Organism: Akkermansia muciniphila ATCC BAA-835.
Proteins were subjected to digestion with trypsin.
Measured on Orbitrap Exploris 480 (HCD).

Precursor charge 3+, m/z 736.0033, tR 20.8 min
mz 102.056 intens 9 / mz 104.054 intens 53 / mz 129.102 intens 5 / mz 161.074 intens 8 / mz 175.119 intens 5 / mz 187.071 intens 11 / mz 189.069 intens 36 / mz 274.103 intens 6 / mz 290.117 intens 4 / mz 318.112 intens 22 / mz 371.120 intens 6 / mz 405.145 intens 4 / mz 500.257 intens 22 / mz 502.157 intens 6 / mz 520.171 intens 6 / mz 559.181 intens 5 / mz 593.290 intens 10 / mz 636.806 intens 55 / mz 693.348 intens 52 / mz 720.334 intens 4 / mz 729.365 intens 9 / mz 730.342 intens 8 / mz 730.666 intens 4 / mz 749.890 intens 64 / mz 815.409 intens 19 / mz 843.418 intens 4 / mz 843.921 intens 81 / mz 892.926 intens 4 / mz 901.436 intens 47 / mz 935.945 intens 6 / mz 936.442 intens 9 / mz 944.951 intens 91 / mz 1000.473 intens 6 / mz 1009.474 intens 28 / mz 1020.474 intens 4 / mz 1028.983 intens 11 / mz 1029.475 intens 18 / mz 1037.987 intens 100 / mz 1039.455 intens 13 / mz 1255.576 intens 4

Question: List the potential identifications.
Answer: MGESDGMLISADRNPNTNGAR (99%)

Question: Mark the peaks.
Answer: {"102.056": "immonium E", "104.054": "immonium M", "161.074": "a2+", "175.119": "y1+", "187.071": "internal GE", "189.069": "b2+", "274.103": "internal GES", "290.117": "a3+", "318.112": "b3+", "405.145": "b4+", "500.257": "y9++", "502.157": "b5-H2O+", "520.171": "b5+", "559.181": "b6-H2O+", "593.290": "y11++", "636.806": "y12++", "693.348": "y13++", "729.365": "y7+", "749.890": "y14++", "815.409": "y15++", "843.921": "y16++", "892.926": "y17-NH3++", "901.436": "y17++", "935.945": "y18-H2O++", "936.442": "y18-NH3++", "944.951": "y18++", "1000.473": "y19-H2O++", "1009.474": "y19++", "1028.983": "y20-H2O++", "1029.475": "y20-NH3++", "1037.987": "y20++", "1255.576": "y12-NH3+"}

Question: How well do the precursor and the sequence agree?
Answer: Computed m/z 736.0040, giving -1.0 ppm error.

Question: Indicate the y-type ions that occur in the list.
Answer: y1, y7, y9, y11, y12, y13, y14, y15, y16, y17, y18, y19 and y20.

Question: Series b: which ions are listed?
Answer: b2, b3, b4 and b5.